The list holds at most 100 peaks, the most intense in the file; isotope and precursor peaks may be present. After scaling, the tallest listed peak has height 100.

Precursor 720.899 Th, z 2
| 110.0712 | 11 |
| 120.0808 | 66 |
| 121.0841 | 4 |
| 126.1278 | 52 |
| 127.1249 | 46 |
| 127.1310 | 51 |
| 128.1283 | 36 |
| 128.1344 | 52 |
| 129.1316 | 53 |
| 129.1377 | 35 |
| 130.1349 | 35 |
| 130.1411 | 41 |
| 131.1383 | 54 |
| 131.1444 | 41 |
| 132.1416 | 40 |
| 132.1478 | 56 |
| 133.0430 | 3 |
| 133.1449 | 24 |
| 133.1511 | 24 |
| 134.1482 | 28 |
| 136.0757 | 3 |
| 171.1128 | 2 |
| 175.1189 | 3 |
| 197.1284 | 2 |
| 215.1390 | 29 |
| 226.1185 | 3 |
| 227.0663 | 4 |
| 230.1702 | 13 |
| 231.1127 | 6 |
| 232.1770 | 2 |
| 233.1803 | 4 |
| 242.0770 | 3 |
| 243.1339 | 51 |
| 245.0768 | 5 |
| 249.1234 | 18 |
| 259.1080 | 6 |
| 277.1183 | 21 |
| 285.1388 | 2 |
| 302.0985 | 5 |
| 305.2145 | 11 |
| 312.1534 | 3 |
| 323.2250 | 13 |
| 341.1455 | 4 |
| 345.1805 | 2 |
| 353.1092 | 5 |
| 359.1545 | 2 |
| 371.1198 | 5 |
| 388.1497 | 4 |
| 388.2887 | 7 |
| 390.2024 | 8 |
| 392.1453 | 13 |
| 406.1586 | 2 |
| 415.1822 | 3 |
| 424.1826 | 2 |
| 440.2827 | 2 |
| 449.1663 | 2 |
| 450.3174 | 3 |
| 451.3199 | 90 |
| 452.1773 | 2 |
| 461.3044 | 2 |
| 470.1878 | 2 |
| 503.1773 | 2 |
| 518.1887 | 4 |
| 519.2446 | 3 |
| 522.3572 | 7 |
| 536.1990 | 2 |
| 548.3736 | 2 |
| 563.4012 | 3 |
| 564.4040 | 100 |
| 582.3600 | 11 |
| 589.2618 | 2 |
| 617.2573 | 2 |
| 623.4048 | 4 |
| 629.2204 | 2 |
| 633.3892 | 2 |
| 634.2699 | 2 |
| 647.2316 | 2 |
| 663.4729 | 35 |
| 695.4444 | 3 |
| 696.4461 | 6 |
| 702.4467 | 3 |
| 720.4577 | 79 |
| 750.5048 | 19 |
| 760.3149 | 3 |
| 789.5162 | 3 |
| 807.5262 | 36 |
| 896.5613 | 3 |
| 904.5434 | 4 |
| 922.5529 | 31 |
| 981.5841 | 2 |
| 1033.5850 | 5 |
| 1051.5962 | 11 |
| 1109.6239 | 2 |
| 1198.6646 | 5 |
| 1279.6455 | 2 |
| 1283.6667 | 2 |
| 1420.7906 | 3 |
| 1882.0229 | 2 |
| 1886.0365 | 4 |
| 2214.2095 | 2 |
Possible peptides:
- LEFEDGSVLK(tmtpro) (near certain)
Chemical formula: C59[13C]7H106N12[15N]2O21; Monoisotopic mass: 1439.7833 Da; Source protein: Ubiquitin carboxyl-terminal hydrolase isozyme L1 (Uchl1, Q00981); Protein's organism: Rattus norvegicus
Interpreted peaks:
* 451.3199 = y1
* 564.4040 = y2
* 663.4729 = y3
* 750.5048 = y4
* 807.5262 = y5
* 922.5529 = y6
* 1051.5962 = y7
* 1198.6646 = y8
* 243.1339 = b2
* 390.2024 = b3
* 519.2446 = b4
* 634.2699 = b5
* 789.5162 = y5-H2O
* 904.5434 = y6-H2O
* 1033.5850 = y7-H2O
* 760.3149 = b7-H2O
* 215.1390 = a2
* 227.0663 = int ED-H2O
* 245.0768 = int ED
* 249.1234 = int EF-CO
* 259.1080 = int EF-H2O
* 277.1183 = int EF
* 302.0985 = int EDG
* 359.1545 = int DGSV
* 388.1497 = int EFE-H2O
* 392.1453 = int FED
* 406.1586 = int EFE
* 449.1663 = int FEDG
* 120.0808 = F immonium
* 305.2145 = cleaved tag
* 126.1278 = tag reporter
* 127.1249 = tag reporter
* 127.1310 = tag reporter
* 128.1283 = tag reporter
* 128.1344 = tag reporter
* 129.1316 = tag reporter
* 129.1377 = tag reporter
* 130.1349 = tag reporter
* 130.1411 = tag reporter
* 131.1383 = tag reporter
* 131.1444 = tag reporter
* 132.1416 = tag reporter
* 132.1478 = tag reporter
* 133.1449 = tag reporter
* 133.1511 = tag reporter
* 134.1482 = tag reporter
* 121.0841 = F immonium M+1

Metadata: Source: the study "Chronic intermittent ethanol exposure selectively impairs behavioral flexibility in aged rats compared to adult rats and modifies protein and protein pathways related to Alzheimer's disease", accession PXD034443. The material is from Rattus norvegicus. Experimental condition: material: hippocampus; time: young adult (8 weeks old at start); tmt mix: ethanol gavage and water gavage rats; fraction: 13. For digestion, trypsin was used. Instrument of acquisition: Q Exactive HF.